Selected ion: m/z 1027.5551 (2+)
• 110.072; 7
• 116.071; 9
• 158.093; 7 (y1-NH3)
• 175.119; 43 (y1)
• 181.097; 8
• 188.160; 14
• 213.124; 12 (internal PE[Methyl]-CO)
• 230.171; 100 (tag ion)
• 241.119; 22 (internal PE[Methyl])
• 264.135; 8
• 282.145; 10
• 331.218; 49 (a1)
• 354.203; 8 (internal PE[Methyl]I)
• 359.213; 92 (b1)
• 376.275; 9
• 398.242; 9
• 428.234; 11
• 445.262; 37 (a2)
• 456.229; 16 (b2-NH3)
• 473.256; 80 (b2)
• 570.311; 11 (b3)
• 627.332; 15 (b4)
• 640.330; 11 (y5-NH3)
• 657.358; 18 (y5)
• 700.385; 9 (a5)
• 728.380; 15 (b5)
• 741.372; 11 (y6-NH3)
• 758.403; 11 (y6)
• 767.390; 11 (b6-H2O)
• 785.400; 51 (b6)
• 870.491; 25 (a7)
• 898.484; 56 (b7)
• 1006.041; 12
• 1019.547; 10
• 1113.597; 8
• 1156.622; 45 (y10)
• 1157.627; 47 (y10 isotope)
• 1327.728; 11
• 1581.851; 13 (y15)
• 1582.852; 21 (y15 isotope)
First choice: [TMT6plex]-ENPGTGIPTTVTPE[Methyl]IER
Estimated confidence: about even
Close rivals: [TMT6plex]-ENPGTGIPTTVTPEIE[Methyl]R, about even
Localization is not certain.
Protein match: Nebulin (Neb, A0A571BF58) | Protein positions: 6977-6993

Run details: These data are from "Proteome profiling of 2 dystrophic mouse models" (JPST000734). The sample is from Mus musculus. Enzyme: trypsin. The peptide ions were fragmented by HCD; the mass spectrometer was Q Exactive.